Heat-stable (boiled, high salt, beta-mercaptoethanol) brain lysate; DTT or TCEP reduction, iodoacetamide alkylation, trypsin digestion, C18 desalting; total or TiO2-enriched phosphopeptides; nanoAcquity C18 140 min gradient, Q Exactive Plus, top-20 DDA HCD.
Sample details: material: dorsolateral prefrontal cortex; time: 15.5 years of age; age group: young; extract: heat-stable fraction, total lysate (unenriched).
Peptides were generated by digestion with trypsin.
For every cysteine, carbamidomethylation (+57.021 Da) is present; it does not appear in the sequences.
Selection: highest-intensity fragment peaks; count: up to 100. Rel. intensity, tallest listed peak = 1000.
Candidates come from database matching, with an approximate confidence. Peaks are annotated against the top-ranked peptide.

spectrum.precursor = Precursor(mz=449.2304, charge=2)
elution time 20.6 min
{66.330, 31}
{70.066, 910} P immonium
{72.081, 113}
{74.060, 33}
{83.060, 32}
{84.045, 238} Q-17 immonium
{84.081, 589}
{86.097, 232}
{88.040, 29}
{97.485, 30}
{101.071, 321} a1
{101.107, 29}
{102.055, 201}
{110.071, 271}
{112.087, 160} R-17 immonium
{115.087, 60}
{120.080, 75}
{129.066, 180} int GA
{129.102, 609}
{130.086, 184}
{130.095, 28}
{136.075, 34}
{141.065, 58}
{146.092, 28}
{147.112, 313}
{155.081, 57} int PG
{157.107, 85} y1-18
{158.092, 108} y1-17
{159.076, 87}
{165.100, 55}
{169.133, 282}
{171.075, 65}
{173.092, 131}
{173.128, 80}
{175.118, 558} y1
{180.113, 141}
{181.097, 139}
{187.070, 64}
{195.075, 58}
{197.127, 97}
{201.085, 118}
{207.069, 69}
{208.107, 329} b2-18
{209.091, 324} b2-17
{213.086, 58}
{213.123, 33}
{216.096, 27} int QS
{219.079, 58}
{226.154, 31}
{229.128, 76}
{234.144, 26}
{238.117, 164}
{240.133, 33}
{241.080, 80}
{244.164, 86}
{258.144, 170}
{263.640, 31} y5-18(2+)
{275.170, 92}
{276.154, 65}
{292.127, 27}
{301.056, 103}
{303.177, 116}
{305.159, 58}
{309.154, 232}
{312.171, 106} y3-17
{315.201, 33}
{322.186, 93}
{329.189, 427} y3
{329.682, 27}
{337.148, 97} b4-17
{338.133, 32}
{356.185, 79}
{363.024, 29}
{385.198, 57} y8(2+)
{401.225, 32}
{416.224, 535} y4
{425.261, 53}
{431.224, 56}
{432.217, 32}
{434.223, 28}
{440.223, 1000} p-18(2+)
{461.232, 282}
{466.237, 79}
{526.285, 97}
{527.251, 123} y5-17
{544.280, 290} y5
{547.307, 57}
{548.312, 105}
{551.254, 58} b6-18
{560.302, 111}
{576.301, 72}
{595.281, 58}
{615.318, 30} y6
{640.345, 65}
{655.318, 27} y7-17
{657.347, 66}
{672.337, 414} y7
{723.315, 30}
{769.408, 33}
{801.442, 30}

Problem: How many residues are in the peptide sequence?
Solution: Residues: 9.

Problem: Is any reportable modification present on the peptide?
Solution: No.

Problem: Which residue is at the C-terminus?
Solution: R = arginine.

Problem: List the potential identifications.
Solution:
1. QPGAQSPGR [0.99]

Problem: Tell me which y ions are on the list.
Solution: y1, y3, y4, y5, y6, y7 and y8.

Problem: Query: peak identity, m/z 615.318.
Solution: The peak at m/z 615.318 comes from y6, that is, the last 6 residues (AQSPGR), charge 1+.